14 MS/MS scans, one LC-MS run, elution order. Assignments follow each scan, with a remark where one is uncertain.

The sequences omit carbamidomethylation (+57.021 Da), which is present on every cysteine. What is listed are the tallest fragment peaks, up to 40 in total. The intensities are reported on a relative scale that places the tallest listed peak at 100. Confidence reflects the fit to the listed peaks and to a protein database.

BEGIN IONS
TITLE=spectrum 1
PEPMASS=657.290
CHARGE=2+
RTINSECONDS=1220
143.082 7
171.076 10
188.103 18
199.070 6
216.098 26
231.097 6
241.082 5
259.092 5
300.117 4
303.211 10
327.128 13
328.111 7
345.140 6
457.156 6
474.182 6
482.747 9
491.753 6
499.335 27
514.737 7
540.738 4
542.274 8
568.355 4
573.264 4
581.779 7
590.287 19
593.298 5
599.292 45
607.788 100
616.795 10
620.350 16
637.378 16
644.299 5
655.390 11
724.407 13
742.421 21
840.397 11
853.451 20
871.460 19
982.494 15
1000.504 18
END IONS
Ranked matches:
1. NTEESSS(+79.97)PVRK: 95%
Residues the ladder does not order: N1-T2, S5-S7, P8-V9, R10-K11
Assigned peaks:
  499.335 y(4)
  216.098 b(2)
  742.421 y(7)-H3PO4
  871.460 y(8)-H3PO4
  188.103 a(2)
  1000.504 y(9)-H3PO4
  327.128 b(3)-H2O
  655.390 y(6)-H3PO4
  840.397 y(7)
  303.211 y(2)
  328.111 b(3)-NH3
  199.070 b(2)-NH3
  474.182 b(4)
  345.140 b(3)
  457.156 b(4)-NH3
  568.355 y(5)-H3PO4
  540.738 y(9)-H2O 2+

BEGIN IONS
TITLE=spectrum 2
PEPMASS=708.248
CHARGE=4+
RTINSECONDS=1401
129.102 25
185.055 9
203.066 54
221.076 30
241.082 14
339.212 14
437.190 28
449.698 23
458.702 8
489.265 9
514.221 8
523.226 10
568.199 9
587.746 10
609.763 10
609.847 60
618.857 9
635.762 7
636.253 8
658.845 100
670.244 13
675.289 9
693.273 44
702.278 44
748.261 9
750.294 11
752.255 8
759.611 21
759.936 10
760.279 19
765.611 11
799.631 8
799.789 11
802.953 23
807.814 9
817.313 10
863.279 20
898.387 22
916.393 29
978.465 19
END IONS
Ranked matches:
1. EEKREEDEENDNDNES(+79.97)DHDEADS: 70%
2. EEKREEDEENDNDNESDHDEADS(+79.97): 20%
Same sequence; the site is what is uncertain.
Assigned peaks (top candidate):
  203.066 y(2)-H2O
  702.278 b(11) 2+
  693.273 b(11)-H2O 2+
  221.076 y(2)
  916.393 b(7)
  449.698 b(7)-H2O 2+
  898.387 b(7)-H2O
  241.082 b(2)-H2O
  750.294 b(12)-H2O 2+
  765.611 b(18) 3+
  523.226 b(8) 2+
  587.746 b(9) 2+
  807.814 b(13)-H2O 2+
  514.221 b(8)-H2O 2+
  636.253 b(10)-NH3 2+
  458.702 b(7) 2+
  635.762 b(10)-H2O 2+

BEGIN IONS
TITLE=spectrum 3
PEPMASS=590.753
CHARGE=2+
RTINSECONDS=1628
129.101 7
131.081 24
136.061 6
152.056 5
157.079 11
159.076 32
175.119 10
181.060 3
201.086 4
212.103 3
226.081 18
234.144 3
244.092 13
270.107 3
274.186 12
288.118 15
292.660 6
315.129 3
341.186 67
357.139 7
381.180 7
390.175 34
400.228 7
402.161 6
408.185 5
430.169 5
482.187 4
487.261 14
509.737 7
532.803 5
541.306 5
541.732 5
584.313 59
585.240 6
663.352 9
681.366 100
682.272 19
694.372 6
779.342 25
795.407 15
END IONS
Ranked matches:
1. SAENPPSGS(+79.97)VR: 85%
2. SAENPPS(+79.97)GSVR: 10%
Same sequence; the site is what is uncertain.
Residues the ladder does not order: S1-A2, S7-S9
Assigned peaks (top candidate):
  681.366 y(7)-H3PO4
  341.186 y(7)-H3PO4 2+
  584.313 y(6)-H3PO4
  390.175 y(7) 2+
  159.076 b(2)
  779.342 y(7)
  131.081 a(2)
  226.081 EN-H2O internal
  288.118 b(3)
  795.407 y(8)-H3PO4
  487.261 y(5)-H3PO4
  244.092 EN internal
  274.186 y(2)
  175.119 y(1)
  400.228 y(4)-H3PO4
  292.660 y(6)-H3PO4 2+
  402.161 b(4)
  585.240 y(5)
  482.187 b(5)-NH3
  201.086 AE internal
  270.107 b(3)-H2O
  315.129 AEN internal
  212.103 NP internal

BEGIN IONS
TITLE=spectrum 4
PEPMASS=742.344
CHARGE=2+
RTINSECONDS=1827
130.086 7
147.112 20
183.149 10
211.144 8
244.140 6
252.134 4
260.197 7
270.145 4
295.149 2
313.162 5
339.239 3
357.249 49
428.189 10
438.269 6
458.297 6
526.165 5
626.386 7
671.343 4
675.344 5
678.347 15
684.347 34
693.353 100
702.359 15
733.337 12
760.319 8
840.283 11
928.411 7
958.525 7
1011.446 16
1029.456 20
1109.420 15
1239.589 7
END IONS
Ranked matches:
1. RSS(+79.97)DTSGSPATPLK: 80%
2. RS(+79.97)SDTSGSPATPLK: 15%
Same sequence; the site is what is uncertain.
Assigned peaks (top candidate):
  693.353 prec-H3PO4 2+
  357.249 y(3)
  147.112 y(1)
  1029.456 b(11)-H3PO4
  1109.420 b(11)-H2O
  733.337 prec-H2O 2+
  840.283 b(8)-H2O
  183.149 PL-CO internal
  428.189 b(4)-H3PO4
  211.144 PL internal
  760.319 b(8)-H3PO4
  130.086 y(1)-NH3
  958.525 y(10)
  1239.589 b(13)-H3PO4
  260.197 y(2)
  928.411 b(10)-H3PO4
  626.386 y(6)
  244.140 b(2)
  458.297 y(4)
  313.162 b(3)-H3PO4
  526.165 b(4)
  270.145 PAT internal
  252.134 PAT-H2O internal
  339.239 y(3)-H2O

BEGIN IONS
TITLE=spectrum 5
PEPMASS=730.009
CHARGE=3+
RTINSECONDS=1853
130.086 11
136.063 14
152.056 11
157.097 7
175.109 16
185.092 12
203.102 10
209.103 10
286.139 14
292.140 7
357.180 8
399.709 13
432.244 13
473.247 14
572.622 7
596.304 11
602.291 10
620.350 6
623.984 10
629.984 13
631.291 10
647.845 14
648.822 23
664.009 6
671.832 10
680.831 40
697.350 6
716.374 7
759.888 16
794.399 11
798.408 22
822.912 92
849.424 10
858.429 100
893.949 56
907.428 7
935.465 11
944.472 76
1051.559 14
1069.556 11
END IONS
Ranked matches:
1. TTTAAGS(+79.97)SHSRPGVPVEGSPGR: 95%
Residues the ladder does not order: T3-A4, A5-S7, S10-R11, P12-V14, P15-V16, G18-R22
Assigned peaks:
  858.429 y(18)-H3PO4 2+
  822.912 y(17)-H3PO4 2+
  944.472 y(20)-H3PO4 2+
  893.949 y(19)-H3PO4 2+
  798.408 y(8)
  759.888 y(15) 2+
  175.109 a(2)
  647.845 y(13) 2+
  286.139 b(3)-H2O
  1051.559 y(11)
  473.247 y(5)
  399.709 y(8) 2+
  185.092 b(2)-H2O
  794.399 y(16)-H3PO4 2+
  203.102 b(2)
  602.291 y(6)
  357.180 b(4)-H2O
  907.428 y(18) 2+
  157.097 GV internal
  716.374 y(14) 2+
  697.350 prec-H3PO4 3+

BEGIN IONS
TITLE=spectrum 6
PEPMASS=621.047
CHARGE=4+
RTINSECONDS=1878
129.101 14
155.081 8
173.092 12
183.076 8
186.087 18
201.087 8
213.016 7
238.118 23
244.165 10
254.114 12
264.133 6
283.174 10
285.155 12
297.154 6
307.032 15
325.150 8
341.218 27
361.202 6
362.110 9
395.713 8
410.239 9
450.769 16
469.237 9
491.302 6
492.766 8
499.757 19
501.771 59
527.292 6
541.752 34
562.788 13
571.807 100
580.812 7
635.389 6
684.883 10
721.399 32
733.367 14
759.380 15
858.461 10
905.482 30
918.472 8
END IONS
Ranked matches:
1. EAAAQEAGADTPGKGEPPAPKS(+79.97)PPK: 90%
Residues the ladder does not order: E1-A2, A3-E16, P17-A19, P20-S22, P24-K25
Assigned peaks:
  341.218 y(3)
  499.757 y(9) 2+
  450.769 y(9)-H3PO4 2+
  129.101 y(1)-H2O
  733.367 y(6)
  254.114 b(3)-H2O
  173.092 a(2)
  684.883 y(14)-H3PO4 2+
  244.165 y(2)
  283.174 PGK internal
  410.239 y(4)-H3PO4
  469.237 PGKGE internal
  362.110 S(+79.97)PP internal
  183.076 b(2)-H2O
  201.087 b(2)
  325.150 b(4)-H2O
  635.389 y(6)-H3PO4

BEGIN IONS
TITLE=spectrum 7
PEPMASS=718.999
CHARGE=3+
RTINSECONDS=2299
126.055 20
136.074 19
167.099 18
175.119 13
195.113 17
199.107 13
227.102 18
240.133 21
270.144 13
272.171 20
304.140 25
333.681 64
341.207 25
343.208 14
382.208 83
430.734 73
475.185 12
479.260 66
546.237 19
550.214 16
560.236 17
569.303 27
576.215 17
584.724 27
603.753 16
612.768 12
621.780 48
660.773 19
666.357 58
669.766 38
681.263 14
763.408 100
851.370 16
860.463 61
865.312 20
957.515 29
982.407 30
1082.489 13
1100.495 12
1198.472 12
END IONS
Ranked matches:
1. YSTLHTQS(+79.97)AEPPPPPEPAR: 35%
2. YS(+79.97)TLHTQSAEPPPPPEPAR: 30%
3. YST(+79.97)LHTQSAEPPPPPEPAR: 15%
4. YSTLHT(+79.97)QSAEPPPPPEPAR: 10%
Same sequence; the site is what is uncertain.
Assigned peaks (top candidate):
  763.408 y(7)
  382.208 y(7) 2+
  430.734 y(8) 2+
  479.260 y(9) 2+
  333.681 y(6) 2+
  860.463 y(8)
  666.357 y(6)
  957.515 y(9)
  569.303 y(5)
  136.074 imm Y
  227.102 EP internal
  195.113 PP internal
  343.208 y(3)
  175.119 y(1)
  199.107 EP-CO internal
  1198.472 b(10)
  1100.495 b(10)-H3PO4

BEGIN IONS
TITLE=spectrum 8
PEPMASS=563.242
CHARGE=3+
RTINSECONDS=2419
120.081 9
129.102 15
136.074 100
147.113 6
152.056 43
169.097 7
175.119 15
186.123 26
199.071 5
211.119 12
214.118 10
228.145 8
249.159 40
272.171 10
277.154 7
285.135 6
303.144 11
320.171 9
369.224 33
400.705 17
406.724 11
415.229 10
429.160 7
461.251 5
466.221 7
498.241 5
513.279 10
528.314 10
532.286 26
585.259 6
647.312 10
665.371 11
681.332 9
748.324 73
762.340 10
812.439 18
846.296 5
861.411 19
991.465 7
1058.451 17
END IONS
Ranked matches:
1. ARPATDS(+79.97)FDDYPPR: 65%
2. ARPAT(+79.97)DSFDDYPPR: 30%
Same sequence; the site is what is uncertain.
Assigned peaks (top candidate):
  136.074 imm Y
  369.224 y(3)
  532.286 y(4)
  1058.451 b(10)-H3PO4
  175.119 y(1)
  211.119 b(2)-NH3
  762.340 y(6)
  272.171 y(2)
  647.312 y(5)
  120.081 imm F
  681.332 b(7)-H3PO4
  228.145 b(2)

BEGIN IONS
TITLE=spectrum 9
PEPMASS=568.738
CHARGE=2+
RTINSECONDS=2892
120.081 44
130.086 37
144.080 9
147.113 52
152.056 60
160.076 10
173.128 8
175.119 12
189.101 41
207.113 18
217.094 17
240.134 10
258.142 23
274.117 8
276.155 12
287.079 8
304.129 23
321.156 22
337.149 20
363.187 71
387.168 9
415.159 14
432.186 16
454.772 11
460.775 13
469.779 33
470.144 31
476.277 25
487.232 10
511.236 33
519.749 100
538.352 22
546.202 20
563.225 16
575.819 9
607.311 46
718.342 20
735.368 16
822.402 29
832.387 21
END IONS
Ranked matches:
1. S(+79.97)FSQMISEK: 99%
Residues the ladder does not order: S1-F2, M5-I6
Assigned peaks:
  519.749 prec-H3PO4 2+
  363.187 y(3)
  147.113 y(1)
  607.311 y(5)
  120.081 imm F
  130.086 y(1)-NH3
  822.402 y(7)
  304.129 b(3)-H3PO4
  258.142 y(2)-H2O
  718.342 y(6)-NH3
  217.094 b(2)-H3PO4
  432.186 b(4)-H3PO4
  563.225 b(5)-H3PO4
  735.368 y(6)
  276.155 y(2)
  287.079 a(2)

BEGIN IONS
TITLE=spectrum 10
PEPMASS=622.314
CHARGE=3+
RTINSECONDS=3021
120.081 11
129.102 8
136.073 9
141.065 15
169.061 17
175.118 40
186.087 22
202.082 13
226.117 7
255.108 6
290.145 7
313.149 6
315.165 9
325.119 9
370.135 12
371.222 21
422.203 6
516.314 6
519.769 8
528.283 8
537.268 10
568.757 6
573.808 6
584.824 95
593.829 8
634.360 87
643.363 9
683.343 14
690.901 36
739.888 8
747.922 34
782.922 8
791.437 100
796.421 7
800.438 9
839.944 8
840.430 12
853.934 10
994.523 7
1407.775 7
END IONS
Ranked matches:
1. ANSNLVLQADRS(+79.97)LIDR: 99%
Residues the ladder does not order: A1-N2, S3-N4, V6-S12
Assigned peaks:
  791.437 y(14)-H3PO4 2+
  584.824 y(10)-H3PO4 2+
  634.360 y(11)-H3PO4 2+
  175.118 y(1)
  690.901 y(12)-H3PO4 2+
  747.922 y(13)-H3PO4 2+
  186.087 b(2)
  371.222 y(6)-H3PO4 2+
  169.061 b(2)-NH3
  683.343 y(11) 2+
  202.082 NS internal
  370.135 b(4)-NH3
  840.430 y(14) 2+
  315.165 SNL internal
  528.283 y(9)-H3PO4 2+
  739.888 y(12) 2+
  290.145 y(2)
  568.757 y(9)-NH3 2+
  255.108 b(3)-H2O
  516.314 y(4)

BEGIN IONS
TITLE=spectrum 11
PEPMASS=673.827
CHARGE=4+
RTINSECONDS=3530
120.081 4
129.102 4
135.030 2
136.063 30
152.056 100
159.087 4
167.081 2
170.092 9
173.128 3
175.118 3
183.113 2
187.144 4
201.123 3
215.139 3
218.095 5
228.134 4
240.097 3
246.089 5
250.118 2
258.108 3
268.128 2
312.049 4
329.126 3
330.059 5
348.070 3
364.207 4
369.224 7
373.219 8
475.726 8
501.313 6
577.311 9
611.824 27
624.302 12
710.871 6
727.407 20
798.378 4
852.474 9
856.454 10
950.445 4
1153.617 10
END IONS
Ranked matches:
1. NMTVEQLLTGSPTS(+79.97)PTVEPEKPTR: 85%
2. none of these: 15%
Residues the ladder does not order: N1-M2, T3-S14, P15-V17, P19-E20, P22-T23
Assigned peaks:
  611.824 y(11)-H3PO4 2+
  727.407 y(6)
  856.454 y(7)
  1153.617 y(10)
  577.311 y(10) 2+
  373.219 y(3)
  501.313 y(4)
  710.871 y(13)-H3PO4 2+
  218.095 a(2)
  246.089 b(2)
  798.378 b(7)-H2O
  364.207 y(6) 2+
  175.118 y(1)
  329.126 b(3)-H2O

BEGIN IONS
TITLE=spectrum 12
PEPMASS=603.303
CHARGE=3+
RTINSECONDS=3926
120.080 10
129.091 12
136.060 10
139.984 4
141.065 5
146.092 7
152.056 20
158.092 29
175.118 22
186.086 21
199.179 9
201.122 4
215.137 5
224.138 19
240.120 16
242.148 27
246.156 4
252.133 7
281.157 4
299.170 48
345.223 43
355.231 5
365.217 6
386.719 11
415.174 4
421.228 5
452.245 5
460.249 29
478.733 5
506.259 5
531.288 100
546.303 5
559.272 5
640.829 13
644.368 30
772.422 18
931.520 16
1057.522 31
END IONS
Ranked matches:
1. NALLQLTDS(+79.97)QIADVAR: 80%
2. NALLQLT(+79.97)DSQIADVAR: 15%
Same sequence; the site is what is uncertain.
Assigned peaks (top candidate):
  531.288 y(5)
  299.170 b(3)
  345.223 y(3)
  1057.522 y(10)-H3PO4
  644.368 y(6)
  158.092 a(2)
  460.249 y(4)
  242.148 LQ internal
  175.118 y(1)
  186.086 b(2)
  772.422 y(7)
  386.719 y(7) 2+
  421.228 y(8)-H3PO4 2+
  355.231 LLQ internal
  215.137 LT internal
  246.156 y(2)
  281.157 b(3)-H2O

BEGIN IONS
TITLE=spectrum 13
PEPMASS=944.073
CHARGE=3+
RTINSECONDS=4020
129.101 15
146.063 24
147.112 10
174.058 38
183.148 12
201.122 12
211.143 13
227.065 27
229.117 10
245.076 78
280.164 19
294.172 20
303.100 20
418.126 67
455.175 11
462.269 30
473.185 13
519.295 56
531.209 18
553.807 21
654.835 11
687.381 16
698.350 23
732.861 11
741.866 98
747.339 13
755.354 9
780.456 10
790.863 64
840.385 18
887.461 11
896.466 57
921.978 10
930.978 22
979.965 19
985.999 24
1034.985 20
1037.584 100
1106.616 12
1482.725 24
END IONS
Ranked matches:
1. (+42.01)-MEDLDQS(+79.97)PLVSSSDS(+79.97)PPRPQPAFK: 98%
Residues the ladder does not order: D5-L9, V10-S11, S12-S15, P16-R18, P19-Q20, P21-F23
Assigned peaks:
  1037.584 y(9)
  741.866 y(14)-H3PO4 2+
  245.076 ED internal
  418.126 b(3)
  896.466 y(17)-H3PO4 2+
  519.295 y(9) 2+
  174.058 b(1)
  462.269 y(4)
  227.065 ED-H2O internal
  1482.725 y(14)-H3PO4
  146.063 a(1)
  698.350 y(13)-H3PO4 2+
  553.807 y(10)-H3PO4 2+
  303.100 b(2)
  979.965 y(18)-H3PO4 2+
  531.209 b(4)
  840.385 y(15) 2+
  687.381 y(6)
  129.101 y(1)-H2O
  211.143 PL internal
  747.339 y(13) 2+
  473.185 EDLD internal
  183.148 PL-CO internal
  201.122 DL-CO internal
  654.835 y(12)-H3PO4 2+
  229.117 DL internal
  147.112 y(1)

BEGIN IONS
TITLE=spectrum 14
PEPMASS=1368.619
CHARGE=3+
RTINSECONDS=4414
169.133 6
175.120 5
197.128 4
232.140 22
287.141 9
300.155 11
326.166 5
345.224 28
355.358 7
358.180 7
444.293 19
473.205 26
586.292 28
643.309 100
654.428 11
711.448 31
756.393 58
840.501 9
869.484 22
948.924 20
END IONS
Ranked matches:
1. (+42.01)-MLADLGLIGTIGEDDEVPVEPESDS(+79.97)GDEEEEGPIVLGR: 45%
2. (+42.01)-MLADLGLIGTIGEDDEVPVEPES(+79.97)DSGDEEEEGPIVLGR: 40%
Same sequence; the site is what is uncertain.
Assigned peaks (top candidate):
  643.309 b(6)
  756.393 b(7)
  711.448 y(7)
  586.292 b(5)
  345.224 y(3)
  473.205 b(4)
  232.140 y(2)
  869.484 b(8)
  948.924 y(18)-H3PO4 2+
  444.293 y(4)
  654.428 y(6)
  300.155 LAD internal
  287.141 b(2)
  840.501 y(8)
  358.180 b(3)
  169.133 VP-CO internal
  175.120 y(1)
  197.128 VP internal

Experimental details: The biological source of the sample is Homo sapiens. Sample conditions: material: cancer cell line. The sample was digested using trypsin. Note that the instrument was Q Exactive Plus.